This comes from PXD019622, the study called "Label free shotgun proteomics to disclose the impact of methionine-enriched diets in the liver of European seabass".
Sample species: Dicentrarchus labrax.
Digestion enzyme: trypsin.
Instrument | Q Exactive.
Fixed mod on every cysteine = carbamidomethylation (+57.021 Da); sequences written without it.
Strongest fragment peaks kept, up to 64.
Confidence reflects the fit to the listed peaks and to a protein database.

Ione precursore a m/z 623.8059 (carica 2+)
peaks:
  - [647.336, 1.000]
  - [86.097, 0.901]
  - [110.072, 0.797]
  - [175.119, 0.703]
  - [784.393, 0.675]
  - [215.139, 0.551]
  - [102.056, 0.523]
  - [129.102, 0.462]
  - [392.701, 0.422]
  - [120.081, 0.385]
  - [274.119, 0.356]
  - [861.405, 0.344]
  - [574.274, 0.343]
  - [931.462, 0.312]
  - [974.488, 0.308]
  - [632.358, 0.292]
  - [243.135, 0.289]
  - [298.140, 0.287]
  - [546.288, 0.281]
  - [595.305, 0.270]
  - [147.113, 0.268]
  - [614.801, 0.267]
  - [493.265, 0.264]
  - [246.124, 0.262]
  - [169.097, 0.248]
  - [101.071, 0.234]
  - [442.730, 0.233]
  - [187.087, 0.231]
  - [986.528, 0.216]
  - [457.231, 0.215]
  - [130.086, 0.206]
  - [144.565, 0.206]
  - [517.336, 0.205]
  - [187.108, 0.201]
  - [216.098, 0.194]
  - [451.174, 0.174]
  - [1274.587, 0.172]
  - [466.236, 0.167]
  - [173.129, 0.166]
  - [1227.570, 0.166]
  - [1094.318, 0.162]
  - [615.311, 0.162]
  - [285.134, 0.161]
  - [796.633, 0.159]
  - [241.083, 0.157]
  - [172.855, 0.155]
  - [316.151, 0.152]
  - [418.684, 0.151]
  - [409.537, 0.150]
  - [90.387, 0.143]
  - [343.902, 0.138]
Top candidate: VSEFHTELER
Estimated confidence: 99%
Mods: none | Formula: C54H83N15O19 | Calculated mass: 1245.5990 Da | Precursor error: -1.4 ppm | Matched intensity: 57% | Bond coverage: 7 of 9 | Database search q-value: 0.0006 | Precursor neutral mass: 1245.597 Da | Order taken from the database: E7-E9
Fragment matches: immonium L/I at 86.097, immonium E at 102.056, immonium H at 110.072, immonium F at 120.081, b2-H2O at 169.097, y1 at 175.119, b2 at 187.108, internal EL-CO at 215.139, internal EL at 243.135, internal FH at 285.134, b3-H2O at 298.140, b3 at 316.151, y6 2+ at 392.701, y7-H2O 2+ at 457.231, y7 2+ at 466.236, y4 at 546.288, y9 2+ at 574.274, prec-H2O 2+ at 614.801, y5 at 647.336, y6 at 784.393, y7 at 931.462